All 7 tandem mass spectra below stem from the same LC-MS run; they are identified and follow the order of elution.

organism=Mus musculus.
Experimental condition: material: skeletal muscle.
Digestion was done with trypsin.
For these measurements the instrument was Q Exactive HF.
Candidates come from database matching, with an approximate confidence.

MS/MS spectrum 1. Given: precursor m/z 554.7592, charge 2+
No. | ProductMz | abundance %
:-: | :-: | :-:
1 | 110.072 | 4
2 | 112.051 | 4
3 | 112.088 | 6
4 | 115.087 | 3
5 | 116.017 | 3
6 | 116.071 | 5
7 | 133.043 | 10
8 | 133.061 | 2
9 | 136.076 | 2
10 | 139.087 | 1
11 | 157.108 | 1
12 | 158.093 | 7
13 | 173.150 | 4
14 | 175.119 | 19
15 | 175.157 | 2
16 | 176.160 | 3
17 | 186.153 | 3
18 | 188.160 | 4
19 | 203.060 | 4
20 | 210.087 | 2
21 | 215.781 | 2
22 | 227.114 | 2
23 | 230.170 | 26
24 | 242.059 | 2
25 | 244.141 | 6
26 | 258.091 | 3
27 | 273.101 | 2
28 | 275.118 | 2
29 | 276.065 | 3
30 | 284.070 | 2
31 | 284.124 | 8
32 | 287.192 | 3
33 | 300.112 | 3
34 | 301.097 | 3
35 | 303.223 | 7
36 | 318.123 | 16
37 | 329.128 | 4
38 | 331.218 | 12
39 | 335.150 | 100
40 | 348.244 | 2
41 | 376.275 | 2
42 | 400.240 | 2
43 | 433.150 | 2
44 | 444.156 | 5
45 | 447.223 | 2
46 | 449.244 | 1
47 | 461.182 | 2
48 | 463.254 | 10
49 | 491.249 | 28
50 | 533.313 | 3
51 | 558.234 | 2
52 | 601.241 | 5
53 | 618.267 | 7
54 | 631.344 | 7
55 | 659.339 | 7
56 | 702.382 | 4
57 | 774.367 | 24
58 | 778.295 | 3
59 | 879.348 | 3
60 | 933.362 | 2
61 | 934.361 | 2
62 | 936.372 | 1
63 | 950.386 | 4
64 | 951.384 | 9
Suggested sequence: (+229.16)-TC(+57.02)PADC(+57.02)R
Confidence: near certain
Mods: a TMT 6/10/11-plex tag on the N-terminus, carbamidomethylation on C2 and carbamidomethylation on C6 | Share of listed intensity explained: 74% | Cleavages seen: 5 of 6 | Order taken from the database: P3-A4
Peak identities:
mz,ion
335.150,y2
491.249,b2
230.170,intact tag
774.367,b5
175.119,y1
318.123,y2-NH3
331.218,b1
463.254,a2
133.043,imm C(cam)
284.124,internal PAD
303.223,a1
631.344,a4
158.093,y1-NH3
618.267,y5
659.339,b4
112.088,imm R-NH3
444.156,internal C(+57.02)PAD
601.241,y5-NH3
329.128,internal C(+57.02)PA
778.295,y6
276.065,internal DC(+57.02)
258.091,internal C(+57.02)P
433.150,y3-NH3
157.108,y1-H2O

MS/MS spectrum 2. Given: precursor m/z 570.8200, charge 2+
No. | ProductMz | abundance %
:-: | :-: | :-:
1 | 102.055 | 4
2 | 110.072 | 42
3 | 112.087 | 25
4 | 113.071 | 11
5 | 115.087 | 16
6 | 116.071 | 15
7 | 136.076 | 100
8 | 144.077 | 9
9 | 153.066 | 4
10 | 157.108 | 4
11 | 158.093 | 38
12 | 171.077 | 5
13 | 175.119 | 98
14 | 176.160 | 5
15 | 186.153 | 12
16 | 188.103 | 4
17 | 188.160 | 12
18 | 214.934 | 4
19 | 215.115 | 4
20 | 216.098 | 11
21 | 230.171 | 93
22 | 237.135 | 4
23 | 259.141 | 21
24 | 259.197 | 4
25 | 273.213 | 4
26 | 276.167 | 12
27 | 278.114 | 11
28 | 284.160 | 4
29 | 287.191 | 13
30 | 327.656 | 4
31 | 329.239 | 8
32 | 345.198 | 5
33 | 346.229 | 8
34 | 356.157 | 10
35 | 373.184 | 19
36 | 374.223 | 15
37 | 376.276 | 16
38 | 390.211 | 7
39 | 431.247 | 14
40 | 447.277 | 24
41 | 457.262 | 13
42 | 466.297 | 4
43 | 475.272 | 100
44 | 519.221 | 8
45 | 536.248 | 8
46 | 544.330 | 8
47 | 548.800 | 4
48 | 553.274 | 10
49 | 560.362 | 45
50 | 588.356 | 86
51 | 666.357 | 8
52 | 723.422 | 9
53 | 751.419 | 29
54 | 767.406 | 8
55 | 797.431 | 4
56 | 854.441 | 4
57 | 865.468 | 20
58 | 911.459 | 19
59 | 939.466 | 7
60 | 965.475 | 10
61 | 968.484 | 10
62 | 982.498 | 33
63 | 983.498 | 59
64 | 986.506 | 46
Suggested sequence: (+229.16)-GSTIYNTR
Confidence: very likely
Mods: a TMT 6/10/11-plex tag on the N-terminus | Share of listed intensity explained: 67% | Cleavages seen: 7 of 7 | Source protein: Elongation factor G, mitochondrial (Gfm1, Q8K0D5) | Residues: 381-388 | Order taken from the database: none
Peak identities:
mz,ion
136.076,imm Y
475.272,b3
175.119,y1
230.171,intact tag
588.356,b4
560.362,a4
158.093,y1-NH3
751.419,b5
112.087,imm R-NH3
447.277,a3
259.141,y2-NH3
865.468,b6
373.184,y3-NH3
374.223,b2
457.262,b3-H2O
287.191,b1
276.167,y2
216.098,internal NT
278.114,internal YN
553.274,y4
723.422,a5
536.248,y4-NH3
767.406,y6
346.229,a2
666.357,y5
390.211,y3
188.103,internal NT-CO
259.197,a1
854.441,y7
157.108,y1-H2O

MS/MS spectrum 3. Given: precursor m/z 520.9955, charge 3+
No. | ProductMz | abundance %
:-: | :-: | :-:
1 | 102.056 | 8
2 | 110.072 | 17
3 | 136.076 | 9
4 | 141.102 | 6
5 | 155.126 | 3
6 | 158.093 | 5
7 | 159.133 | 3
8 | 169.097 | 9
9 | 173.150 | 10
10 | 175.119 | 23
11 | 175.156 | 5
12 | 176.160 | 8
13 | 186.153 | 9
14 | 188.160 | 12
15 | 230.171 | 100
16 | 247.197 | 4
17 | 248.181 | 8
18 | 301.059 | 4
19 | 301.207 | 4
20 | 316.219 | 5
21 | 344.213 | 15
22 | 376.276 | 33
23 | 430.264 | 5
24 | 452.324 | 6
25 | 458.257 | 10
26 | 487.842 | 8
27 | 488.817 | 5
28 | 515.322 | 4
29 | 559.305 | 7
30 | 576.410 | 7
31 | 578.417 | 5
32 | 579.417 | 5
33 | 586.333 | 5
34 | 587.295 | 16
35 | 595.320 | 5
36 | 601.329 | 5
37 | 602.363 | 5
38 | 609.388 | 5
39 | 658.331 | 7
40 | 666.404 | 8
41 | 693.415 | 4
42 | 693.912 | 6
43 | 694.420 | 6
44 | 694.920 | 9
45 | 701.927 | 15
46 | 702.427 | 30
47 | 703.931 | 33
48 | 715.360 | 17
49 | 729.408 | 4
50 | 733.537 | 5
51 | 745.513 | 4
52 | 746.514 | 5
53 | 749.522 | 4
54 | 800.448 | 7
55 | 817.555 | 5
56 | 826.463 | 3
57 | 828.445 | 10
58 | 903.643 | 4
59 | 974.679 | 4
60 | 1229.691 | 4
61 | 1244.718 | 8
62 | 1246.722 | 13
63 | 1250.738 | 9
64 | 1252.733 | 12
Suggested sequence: (+229.16)-NNEAGIK(+229.16)K(+229.16)
Confidence: near certain
Mods: a TMT 6/10/11-plex tag on the N-terminus, a TMT 6/10/11-plex tag on K7 and a TMT 6/10/11-plex tag on K8 | Share of listed intensity explained: 43% | Cleavages seen: 7 of 7 | Source protein: Protein phosphatase 1 regulatory subunit 3A (Ppp1r3a, Q99MR9) | Residues: 462-469 | Order taken from the database: none
Peak identities:
mz,ion
230.171,intact tag
376.276,y1
715.360,b5
587.295,b3
344.213,b1
458.257,b2
828.445,b6
102.056,imm E
487.842,y5++
800.448,a6
658.331,b4
559.305,a3
452.324,y4++
609.388,y7++
316.219,a1
430.264,a2
733.537,y2
515.322,prec-NH3+++
974.679,y5
903.643,y4

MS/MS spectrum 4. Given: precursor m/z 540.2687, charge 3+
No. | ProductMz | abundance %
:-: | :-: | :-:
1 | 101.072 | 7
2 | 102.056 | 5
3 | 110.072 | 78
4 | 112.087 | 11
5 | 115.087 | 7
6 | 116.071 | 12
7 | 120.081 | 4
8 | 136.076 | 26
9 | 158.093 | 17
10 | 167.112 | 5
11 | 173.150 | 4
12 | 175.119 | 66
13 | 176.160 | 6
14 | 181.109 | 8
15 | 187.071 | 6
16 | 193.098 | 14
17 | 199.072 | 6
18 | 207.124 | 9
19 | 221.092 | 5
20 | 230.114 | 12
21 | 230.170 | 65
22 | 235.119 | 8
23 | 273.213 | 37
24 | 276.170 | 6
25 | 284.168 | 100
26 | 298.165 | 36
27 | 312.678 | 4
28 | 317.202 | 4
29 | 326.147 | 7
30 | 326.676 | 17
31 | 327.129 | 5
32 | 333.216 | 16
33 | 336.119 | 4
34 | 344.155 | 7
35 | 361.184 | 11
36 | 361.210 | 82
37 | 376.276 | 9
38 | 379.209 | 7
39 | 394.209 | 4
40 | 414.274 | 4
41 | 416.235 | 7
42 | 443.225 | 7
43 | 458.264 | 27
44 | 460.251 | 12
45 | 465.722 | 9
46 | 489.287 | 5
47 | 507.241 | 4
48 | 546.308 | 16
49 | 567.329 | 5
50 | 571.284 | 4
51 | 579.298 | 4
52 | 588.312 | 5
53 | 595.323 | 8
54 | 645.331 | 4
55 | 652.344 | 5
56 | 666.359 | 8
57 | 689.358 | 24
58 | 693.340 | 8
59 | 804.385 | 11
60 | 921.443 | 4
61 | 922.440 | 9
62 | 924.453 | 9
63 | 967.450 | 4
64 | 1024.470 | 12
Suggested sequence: (+229.16)-MPHGYDTQVGER
Confidence: near certain
Mods: a TMT 6/10/11-plex tag on the N-terminus | Share of listed intensity explained: 67% | Cleavages seen: 10 of 11 | Source protein: Iron-sulfur clusters transporter ABCB7, mitochondrial (Abcb7, Q61102) | Residues: 594-605 | Order taken from the database: G10-E11
Peak identities:
mz,ion
361.210,b1
110.072,imm H
175.119,y1
230.170,intact tag
298.165,b3++
458.264,b2
136.076,imm Y
689.358,y6
326.676,b4++
158.093,y1-NH3
333.216,a1
193.098,internal GY-CO
230.114,internal TQ
1024.470,y9
460.251,y4
361.184,y3
112.087,imm R-NH3
804.385,y7
207.124,internal PH-CO
465.722,b6++
595.323,b3
235.119,internal PH
443.225,y4-NH3
101.072,imm Q
344.155,y3-NH3
187.071,internal GE
221.092,internal GY
652.344,b4
567.329,a3
588.312,y5
102.056,imm E
571.284,y5-NH3
507.241,b7-H2O++
967.450,y8
336.119,internal GYD

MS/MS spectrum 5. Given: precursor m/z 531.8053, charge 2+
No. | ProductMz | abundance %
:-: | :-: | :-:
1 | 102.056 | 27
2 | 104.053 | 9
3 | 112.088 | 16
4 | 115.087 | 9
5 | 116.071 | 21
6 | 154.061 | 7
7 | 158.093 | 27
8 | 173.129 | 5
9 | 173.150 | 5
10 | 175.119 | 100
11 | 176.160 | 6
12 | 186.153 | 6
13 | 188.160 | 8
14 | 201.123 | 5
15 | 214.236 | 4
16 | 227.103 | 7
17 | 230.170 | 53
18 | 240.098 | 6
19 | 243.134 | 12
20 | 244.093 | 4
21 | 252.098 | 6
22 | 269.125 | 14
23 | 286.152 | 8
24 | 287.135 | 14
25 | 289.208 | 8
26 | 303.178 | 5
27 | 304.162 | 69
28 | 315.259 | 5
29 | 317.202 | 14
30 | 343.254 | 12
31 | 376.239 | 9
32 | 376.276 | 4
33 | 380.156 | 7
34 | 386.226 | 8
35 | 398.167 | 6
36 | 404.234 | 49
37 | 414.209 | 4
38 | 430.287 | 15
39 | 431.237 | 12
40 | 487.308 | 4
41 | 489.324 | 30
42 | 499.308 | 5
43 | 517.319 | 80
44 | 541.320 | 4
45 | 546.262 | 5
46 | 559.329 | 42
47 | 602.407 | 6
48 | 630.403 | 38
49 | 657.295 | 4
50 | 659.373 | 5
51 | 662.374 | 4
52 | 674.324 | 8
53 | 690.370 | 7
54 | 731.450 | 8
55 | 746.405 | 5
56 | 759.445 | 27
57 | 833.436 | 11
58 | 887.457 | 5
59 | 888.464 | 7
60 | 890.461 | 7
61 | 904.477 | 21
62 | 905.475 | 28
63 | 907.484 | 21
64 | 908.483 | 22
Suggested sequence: (+229.16)-SSILEER
Confidence: near certain
Mods: a TMT 6/10/11-plex tag on the N-terminus | Share of listed intensity explained: 62% | Cleavages seen: 6 of 6 | Source protein: ATP synthase F(1) complex subunit alpha, mitochondrial (Atp5f1a, Q03265) | Residues: 52-58 | Order taken from the database: none
Peak identities:
mz,ion
175.119,y1
517.319,b3
304.162,y2
230.170,intact tag
404.234,b2
630.403,b4
489.324,a3
158.093,y1-NH3
759.445,b5
102.056,imm E
112.088,imm R-NH3
287.135,y2-NH3
317.202,b1
243.134,internal LE
376.239,a2
386.226,b2-H2O
731.450,a5
289.208,a1
286.152,y2-H2O
602.407,a4
499.308,b3-H2O
746.405,y6
659.373,y5
173.129,internal SI-CO
201.123,internal SI

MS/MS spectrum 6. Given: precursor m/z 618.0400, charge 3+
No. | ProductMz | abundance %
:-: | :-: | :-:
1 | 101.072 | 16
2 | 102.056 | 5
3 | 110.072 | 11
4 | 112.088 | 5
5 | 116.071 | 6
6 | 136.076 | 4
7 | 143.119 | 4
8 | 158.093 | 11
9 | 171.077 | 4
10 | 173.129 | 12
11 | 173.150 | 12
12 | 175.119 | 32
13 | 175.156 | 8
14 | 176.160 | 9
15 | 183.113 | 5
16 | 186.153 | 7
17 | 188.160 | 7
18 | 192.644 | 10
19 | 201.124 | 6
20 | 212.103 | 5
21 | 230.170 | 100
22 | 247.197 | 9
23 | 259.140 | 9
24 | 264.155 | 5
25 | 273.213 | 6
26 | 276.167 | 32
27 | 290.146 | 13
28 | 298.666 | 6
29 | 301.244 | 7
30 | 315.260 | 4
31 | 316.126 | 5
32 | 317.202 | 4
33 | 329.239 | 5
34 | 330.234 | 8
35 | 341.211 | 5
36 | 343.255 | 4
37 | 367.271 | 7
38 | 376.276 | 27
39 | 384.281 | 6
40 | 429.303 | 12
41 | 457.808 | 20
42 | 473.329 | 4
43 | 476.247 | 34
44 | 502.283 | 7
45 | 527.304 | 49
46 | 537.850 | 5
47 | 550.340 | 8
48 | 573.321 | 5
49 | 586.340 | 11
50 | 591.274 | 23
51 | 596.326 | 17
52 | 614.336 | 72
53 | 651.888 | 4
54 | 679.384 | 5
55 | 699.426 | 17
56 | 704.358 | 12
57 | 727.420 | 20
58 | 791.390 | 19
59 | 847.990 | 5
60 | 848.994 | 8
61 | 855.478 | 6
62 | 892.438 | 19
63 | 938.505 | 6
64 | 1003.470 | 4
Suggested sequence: (+229.16)-VK(+229.16)IDTSAESSK(+229.16)
Confidence: very likely
Mods: a TMT 6/10/11-plex tag on the N-terminus, a TMT 6/10/11-plex tag on K2 and a TMT 6/10/11-plex tag on K11 | Share of listed intensity explained: 23% | Cleavages seen: 5 of 10 | Source protein: Titin (Ttn, A2ASS6) | Residues: 20039-20049 | Order taken from the database: K2-D4, T5-A7
Peak identities:
mz,ion
230.170,intact tag
376.276,y1
457.808,b4++
550.340,y3
301.244,a1
938.505,y7
329.239,b1
102.056,imm E
679.384,y4
651.888,b8++

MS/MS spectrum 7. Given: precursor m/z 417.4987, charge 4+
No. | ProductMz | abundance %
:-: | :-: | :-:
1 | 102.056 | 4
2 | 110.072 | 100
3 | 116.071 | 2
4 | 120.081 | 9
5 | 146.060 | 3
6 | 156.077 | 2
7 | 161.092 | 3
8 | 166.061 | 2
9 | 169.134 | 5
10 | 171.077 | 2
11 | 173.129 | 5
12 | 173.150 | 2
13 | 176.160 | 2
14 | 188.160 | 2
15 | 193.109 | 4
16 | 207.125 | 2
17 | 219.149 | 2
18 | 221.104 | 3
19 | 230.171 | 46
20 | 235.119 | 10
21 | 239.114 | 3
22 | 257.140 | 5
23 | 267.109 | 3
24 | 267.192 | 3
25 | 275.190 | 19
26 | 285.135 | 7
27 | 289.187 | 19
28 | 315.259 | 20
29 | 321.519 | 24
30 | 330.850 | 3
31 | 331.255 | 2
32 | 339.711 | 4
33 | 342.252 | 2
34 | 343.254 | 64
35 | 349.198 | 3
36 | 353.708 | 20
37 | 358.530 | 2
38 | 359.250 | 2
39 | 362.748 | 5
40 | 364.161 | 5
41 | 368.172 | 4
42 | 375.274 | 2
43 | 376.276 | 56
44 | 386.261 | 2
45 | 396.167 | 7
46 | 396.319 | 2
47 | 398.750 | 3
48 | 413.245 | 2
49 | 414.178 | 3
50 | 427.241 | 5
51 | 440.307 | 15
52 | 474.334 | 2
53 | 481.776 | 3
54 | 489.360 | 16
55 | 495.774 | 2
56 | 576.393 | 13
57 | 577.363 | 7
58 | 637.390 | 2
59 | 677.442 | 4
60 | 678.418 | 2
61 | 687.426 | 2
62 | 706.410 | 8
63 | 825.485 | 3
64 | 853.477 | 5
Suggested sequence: (+229.16)-IPHEFHTSIK(+229.16)
Confidence: near certain
Mods: a TMT 6/10/11-plex tag on the N-terminus and a TMT 6/10/11-plex tag on K10 | Share of listed intensity explained: 80% | Cleavages seen: 9 of 9 | Source protein: Synemin (Synm, Q70IV5) | Residues: 929-938 | Order taken from the database: none
Peak identities:
mz,ion
110.072,imm H
343.254,b1
376.276,y1
230.171,intact tag
353.708,b4++
315.259,a1
289.187,b3++
489.360,y2
440.307,b2
576.393,y3
235.119,internal PH
120.081,imm F
706.410,b4
285.135,internal FH
396.167,internal HEF-H2O
577.363,b3
853.477,b5
257.140,internal FH-CO
427.241,b5++
364.161,internal PHE
677.442,y4
102.056,imm E
239.114,internal HT
414.178,internal HEF
221.104,internal HT-H2O
267.109,internal HE
825.485,a5
330.850,b6+++
398.750,y5-H2O++
207.125,internal PH-CO
413.245,prec-NH3++++
495.774,b6++
678.418,a4
359.250,y1-NH3